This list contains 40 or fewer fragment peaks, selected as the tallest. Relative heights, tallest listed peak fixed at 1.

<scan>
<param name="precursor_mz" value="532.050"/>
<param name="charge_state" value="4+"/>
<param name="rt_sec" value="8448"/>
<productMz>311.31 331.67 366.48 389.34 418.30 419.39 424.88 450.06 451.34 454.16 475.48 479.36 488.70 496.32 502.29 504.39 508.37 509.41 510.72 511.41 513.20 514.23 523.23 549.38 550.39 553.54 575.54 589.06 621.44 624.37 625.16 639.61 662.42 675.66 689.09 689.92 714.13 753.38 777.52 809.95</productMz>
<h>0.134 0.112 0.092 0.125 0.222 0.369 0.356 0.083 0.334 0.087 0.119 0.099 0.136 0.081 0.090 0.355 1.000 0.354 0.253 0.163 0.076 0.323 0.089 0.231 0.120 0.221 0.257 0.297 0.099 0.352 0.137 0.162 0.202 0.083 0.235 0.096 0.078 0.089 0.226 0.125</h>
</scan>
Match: [TMTpro]-MLIDAQEAAEQLGK[TMTpro], very strong
Mods: a TMTpro tag on the N-terminus and a TMTpro tag on K14 | Molecular formula: C80[13C]14H159N19[15N]4O29S | Calculated monoisotopic mass: 2124.1746 Da | Intensity explained: 58% | Backbone bonds with an ion: 12 of 13 | Protein match: Isoform 4 of Rap1 GTPase-GDP dissociation stimulator 1 (RAP1GDS1, P52306-4) | Protein positions: 429-442 | Neutral mass: 2124.171 Da
Peak identities:
311.31  y3++
424.88  b5++
451.34  y1+
475.48  y6++
508.37  y2+
509.41  y2+ iso1
549.38  b2+
553.54  b7++
575.54  y8++
589.06  b8++
621.44  y3+
624.37  b9++
639.61  y9++
662.42  b3+
689.09  b10++
753.38  b11++
777.52  b4+

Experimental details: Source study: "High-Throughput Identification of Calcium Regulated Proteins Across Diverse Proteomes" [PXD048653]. Species: Homo sapiens. Proteome integral solubility alteration (PISA) thermal stability assays were used to find proteins whose thermostability changes with calcium, across human cell lysate, yeast lysate and mouse mitochondria. In these runs, HEK293T lysates treated with EGTA, calcium, magnesium or calcium plus magnesium were heated over a 42-62 °C gradient, and the soluble fractions were TMTpro-multiplexed and fractionated. Conditions of this sample: strain: HEK293T; material: cell lysate, soluble fraction after heating; treatment: thermal gradient 42-62 °C (PISA); fraction: 3. enzyme=trypsin. The instrument was Orbitrap Eclipse, and the fragmentation method was CID. Fragment tolerance: 0.5 m/z.